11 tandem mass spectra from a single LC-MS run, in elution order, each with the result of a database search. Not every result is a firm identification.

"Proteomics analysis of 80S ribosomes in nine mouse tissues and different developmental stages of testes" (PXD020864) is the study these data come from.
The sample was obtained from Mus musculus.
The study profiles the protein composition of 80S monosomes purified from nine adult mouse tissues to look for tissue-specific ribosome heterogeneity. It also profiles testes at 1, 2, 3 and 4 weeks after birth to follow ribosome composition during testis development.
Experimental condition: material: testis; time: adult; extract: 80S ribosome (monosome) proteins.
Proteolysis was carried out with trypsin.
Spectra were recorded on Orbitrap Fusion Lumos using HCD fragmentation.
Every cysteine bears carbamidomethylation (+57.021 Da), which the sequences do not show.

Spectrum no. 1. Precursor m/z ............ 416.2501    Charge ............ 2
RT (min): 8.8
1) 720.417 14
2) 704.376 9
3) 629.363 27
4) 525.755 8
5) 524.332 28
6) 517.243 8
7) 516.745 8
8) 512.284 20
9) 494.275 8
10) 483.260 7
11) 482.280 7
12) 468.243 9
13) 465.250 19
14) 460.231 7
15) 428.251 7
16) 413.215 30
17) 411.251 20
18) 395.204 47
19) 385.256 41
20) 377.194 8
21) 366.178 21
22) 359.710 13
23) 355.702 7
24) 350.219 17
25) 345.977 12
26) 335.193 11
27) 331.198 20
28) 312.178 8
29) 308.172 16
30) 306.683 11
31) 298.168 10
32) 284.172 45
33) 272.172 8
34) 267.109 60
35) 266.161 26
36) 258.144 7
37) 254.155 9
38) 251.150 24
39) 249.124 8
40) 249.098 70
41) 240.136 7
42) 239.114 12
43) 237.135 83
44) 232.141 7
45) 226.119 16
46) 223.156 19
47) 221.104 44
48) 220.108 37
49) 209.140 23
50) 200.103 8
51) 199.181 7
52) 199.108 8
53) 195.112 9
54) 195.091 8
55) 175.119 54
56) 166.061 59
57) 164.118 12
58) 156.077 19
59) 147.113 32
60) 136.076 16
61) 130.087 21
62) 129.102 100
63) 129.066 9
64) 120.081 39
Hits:
#1 LGHLVHR | fairly high, 90%
Order not fixed by the main ion series: none
Assigned peaks: y1 at 175.119 | y2 at 312.178 | y3 at 411.251 | y4 at 524.332 | y5++ at 331.198 | y6++ at 359.710 | b3 at 308.172 | y4-NH3++ at 254.155
Probably co-isolated: VHLDKAQQNNVEHK/4 at m/z 415.72, with y1 at 147.113 | b2 at 237.135 | y2 at 284.172 | b3 at 350.219 | y3 at 413.215 | b4 at 465.250 | y4 at 512.284

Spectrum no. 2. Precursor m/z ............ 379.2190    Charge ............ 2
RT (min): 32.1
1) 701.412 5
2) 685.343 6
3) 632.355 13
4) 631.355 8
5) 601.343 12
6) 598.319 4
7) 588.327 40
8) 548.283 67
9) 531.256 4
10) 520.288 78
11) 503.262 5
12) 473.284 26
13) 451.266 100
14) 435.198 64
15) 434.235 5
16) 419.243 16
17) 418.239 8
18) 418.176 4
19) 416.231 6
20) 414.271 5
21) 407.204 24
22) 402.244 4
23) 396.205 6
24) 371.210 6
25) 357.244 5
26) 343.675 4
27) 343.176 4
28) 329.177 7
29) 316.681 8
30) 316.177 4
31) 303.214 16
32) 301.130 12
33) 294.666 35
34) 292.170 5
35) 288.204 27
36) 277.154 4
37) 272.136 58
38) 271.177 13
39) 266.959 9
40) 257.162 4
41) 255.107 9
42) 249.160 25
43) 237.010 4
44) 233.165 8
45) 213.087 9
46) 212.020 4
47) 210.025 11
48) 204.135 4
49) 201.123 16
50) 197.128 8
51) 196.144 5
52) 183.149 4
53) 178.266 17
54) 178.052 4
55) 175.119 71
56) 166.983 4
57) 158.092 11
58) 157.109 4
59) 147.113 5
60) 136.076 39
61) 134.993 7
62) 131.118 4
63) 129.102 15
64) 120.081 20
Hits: not identified

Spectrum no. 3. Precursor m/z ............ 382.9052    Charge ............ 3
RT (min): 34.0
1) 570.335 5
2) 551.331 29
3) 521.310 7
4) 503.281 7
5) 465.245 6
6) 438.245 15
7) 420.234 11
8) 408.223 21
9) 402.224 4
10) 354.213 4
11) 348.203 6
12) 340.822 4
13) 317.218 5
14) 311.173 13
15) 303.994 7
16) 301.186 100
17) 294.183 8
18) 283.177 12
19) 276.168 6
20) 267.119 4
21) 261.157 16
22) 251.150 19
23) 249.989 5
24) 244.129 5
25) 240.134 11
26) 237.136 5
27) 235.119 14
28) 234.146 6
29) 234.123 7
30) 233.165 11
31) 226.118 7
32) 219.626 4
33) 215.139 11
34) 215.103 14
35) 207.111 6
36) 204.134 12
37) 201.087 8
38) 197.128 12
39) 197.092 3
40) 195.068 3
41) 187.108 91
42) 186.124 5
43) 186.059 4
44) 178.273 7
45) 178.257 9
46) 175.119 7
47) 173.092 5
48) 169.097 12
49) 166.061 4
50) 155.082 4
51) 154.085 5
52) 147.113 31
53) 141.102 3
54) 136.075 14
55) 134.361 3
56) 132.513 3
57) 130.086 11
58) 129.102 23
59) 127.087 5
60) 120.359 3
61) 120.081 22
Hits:
#1 QVVIGVLHPGK | fairly high, 85%
Order not fixed by the main ion series: Q1-I4, G5-V6
Assigned peaks: y1 at 147.113 | y2 at 204.134 | y3 at 301.186 | y4 at 438.245 | y4++ at 219.626 | y5 at 551.331 | y5++ at 276.168 | y7++ at 354.213 | y1-H2O at 129.102 | y1-NH3 at 130.086 | y2-H2O at 186.124 | y2-NH3 at 187.108 | y3-H2O at 283.177 | y4-H2O at 420.234 | PG-CO internal at 127.087 | PG internal at 155.082 | HP internal at 235.119 | LH internal at 251.150 | LHP internal at 348.203

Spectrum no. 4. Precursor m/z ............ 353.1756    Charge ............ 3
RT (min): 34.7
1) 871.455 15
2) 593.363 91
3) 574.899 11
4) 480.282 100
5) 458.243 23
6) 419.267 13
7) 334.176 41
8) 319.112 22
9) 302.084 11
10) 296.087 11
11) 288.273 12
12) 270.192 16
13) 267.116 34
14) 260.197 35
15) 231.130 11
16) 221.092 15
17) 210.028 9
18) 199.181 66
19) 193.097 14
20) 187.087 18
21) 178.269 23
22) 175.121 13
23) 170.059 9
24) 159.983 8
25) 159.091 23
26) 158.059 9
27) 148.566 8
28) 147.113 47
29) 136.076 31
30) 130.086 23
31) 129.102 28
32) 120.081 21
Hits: unidentified

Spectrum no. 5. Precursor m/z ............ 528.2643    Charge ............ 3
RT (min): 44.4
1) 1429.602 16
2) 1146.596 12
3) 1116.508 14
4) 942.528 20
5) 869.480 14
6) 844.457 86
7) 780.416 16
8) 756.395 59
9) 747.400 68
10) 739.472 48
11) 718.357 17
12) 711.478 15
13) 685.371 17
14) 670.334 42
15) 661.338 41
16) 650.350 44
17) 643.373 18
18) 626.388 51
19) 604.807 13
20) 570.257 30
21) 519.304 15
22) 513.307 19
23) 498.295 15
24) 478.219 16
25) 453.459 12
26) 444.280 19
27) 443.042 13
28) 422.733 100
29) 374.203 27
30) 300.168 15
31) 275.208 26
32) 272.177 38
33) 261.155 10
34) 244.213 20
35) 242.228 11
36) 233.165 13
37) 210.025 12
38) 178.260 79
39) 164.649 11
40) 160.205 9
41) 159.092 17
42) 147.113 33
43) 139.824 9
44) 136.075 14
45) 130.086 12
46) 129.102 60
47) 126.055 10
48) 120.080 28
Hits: no reliable match
Some peaks fit a peptide that may have been co-isolated: LKVLDGIPPPYDKK/3 at m/z 528.31, with y1 at 147.113 | y2 at 275.208 | b6 at 626.388 | y5 at 650.350 | b7 at 739.472 | y6 at 747.400 | y7 at 844.457

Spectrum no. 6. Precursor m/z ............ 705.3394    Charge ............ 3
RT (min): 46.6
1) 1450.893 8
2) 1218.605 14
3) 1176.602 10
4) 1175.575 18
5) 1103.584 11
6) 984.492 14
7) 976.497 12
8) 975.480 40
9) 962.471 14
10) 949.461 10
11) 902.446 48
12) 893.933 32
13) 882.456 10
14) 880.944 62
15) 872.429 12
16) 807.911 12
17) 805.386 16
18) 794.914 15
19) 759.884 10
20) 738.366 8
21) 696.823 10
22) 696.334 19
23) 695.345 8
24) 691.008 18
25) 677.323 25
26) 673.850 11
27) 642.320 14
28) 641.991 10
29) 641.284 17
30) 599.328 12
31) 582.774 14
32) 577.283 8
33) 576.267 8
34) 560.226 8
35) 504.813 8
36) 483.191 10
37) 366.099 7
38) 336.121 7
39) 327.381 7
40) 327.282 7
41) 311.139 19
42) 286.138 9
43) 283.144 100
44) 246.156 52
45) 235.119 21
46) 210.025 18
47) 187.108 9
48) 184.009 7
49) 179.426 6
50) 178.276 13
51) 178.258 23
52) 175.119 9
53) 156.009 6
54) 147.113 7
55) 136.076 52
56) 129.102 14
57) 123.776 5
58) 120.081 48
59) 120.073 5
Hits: unidentified

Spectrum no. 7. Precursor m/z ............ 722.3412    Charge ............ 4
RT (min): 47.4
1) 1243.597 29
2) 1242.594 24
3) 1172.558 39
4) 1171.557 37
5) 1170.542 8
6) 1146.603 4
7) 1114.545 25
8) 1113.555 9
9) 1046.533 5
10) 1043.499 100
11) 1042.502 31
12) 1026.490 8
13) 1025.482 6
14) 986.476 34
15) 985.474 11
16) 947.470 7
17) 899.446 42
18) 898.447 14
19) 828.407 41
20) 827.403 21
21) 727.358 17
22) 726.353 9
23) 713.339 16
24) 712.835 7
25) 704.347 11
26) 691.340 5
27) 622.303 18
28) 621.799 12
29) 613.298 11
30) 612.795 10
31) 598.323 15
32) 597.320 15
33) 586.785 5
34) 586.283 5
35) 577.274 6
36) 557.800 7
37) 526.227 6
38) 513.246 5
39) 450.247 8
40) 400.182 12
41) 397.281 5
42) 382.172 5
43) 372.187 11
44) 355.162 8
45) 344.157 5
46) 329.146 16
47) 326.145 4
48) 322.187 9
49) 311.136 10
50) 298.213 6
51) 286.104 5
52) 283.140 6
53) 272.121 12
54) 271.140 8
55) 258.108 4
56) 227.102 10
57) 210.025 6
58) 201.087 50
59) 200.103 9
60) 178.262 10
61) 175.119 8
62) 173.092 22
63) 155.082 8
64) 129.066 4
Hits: unassigned

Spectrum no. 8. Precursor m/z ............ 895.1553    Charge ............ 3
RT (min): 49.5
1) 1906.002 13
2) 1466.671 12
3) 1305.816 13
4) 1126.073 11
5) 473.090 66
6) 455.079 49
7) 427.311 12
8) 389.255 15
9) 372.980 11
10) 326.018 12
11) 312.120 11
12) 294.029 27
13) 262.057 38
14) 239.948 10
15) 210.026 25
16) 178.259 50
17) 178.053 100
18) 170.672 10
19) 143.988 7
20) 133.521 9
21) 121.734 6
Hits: none found

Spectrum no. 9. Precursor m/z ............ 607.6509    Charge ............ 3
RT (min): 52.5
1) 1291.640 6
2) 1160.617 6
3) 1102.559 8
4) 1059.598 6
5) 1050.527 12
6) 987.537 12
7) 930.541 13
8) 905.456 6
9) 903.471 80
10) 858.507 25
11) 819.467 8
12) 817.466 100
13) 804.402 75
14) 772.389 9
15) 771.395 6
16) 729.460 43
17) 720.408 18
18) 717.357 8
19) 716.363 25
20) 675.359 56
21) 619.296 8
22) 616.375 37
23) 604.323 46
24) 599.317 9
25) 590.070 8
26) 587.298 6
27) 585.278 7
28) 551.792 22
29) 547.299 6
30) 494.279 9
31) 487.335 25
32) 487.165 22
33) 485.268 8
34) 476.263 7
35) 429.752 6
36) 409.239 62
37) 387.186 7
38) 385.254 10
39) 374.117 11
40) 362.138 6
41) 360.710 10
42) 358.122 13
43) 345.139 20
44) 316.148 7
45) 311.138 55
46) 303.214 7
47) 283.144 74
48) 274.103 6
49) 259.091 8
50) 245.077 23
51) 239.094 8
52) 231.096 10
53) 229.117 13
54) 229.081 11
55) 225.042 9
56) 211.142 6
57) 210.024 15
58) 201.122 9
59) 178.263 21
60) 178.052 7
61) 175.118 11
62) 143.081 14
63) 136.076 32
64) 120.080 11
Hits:
#1 AASDIAMTELPPTHPIR via the M+1 peak | fairly high, 90%
Order not fixed by the main ion series: S3-D4, I5-M7, P12-H14, P15-I16
Assigned peaks: y1 at 175.118 | y3 at 385.254 | y6 at 720.408 | y6++ at 360.710 | y7 at 817.466 | y7++ at 409.239 | y8 at 930.541 | y9 at 1059.598 | y10 at 1160.617 | b2 at 143.081 | b4 at 345.139 | ASD internal at 274.103 | SDI internal at 316.148 | MTE internal at 362.138 | ASDI internal at 387.186
Probably co-isolated: YFVEAGAMAVR/2 at m/z 607.30, with b2 at 311.138 | y4 at 476.263 | y5 at 547.299 | y6 at 604.323 | y7 at 675.359 | y8 at 804.402 | y9 at 903.471

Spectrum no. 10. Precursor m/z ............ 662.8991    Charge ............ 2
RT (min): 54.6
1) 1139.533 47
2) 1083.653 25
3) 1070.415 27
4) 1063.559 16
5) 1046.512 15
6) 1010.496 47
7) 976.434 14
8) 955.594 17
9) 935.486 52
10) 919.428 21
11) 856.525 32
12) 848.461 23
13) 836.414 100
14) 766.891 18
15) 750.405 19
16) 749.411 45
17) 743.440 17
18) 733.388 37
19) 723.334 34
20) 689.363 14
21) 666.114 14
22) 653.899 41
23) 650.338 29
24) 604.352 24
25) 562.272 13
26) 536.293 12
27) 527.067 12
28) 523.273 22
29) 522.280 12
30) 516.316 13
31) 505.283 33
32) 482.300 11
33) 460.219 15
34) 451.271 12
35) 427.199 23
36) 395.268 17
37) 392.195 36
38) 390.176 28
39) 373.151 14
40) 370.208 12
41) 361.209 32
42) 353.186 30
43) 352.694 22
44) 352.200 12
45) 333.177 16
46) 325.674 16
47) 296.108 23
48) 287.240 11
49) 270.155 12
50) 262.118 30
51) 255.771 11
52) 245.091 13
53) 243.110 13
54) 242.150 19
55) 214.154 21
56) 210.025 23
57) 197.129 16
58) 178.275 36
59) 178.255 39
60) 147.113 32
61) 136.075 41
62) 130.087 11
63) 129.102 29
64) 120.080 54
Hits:
#1 QIQVLQVQLQK | fairly high, 90%
Order not fixed by the main ion series: Q1-I2, Q6-V7, Q8-Q10
Assigned peaks: y1 at 147.113 | y4 at 516.316 | y6 at 743.440 | y7 at 856.525 | y8 at 955.594 | y9 at 1083.653 | b2 at 242.150 | b3 at 370.208 | y1-H2O at 129.102 | y1-NH3 at 130.087 | b3-H2O at 352.200 | b3-NH3 at 353.186 | a2 at 214.154 | prec-H2O++ at 653.899
Probably co-isolated: FNQVLDQFGEK/2 at m/z 662.83, with b2 at 262.118 | y3 at 333.177 | b3 at 390.176 | y6 at 723.334 | y7 at 836.414 | y8 at 935.486

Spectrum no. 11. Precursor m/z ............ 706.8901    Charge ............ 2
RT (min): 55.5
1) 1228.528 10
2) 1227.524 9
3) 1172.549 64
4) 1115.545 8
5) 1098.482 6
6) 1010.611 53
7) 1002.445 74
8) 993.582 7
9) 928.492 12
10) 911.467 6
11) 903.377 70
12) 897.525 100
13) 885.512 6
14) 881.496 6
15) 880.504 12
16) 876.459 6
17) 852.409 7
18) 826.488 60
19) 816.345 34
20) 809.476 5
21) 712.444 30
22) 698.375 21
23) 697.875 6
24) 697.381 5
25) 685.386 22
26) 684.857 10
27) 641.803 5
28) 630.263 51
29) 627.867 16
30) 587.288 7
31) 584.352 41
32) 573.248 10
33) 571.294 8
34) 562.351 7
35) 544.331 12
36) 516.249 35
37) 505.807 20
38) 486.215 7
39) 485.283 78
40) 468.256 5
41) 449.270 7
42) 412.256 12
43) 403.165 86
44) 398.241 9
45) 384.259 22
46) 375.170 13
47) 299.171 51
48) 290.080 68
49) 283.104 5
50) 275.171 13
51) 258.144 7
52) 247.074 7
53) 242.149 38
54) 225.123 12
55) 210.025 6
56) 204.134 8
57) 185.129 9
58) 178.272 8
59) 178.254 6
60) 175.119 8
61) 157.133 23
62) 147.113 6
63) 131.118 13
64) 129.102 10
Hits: unassigned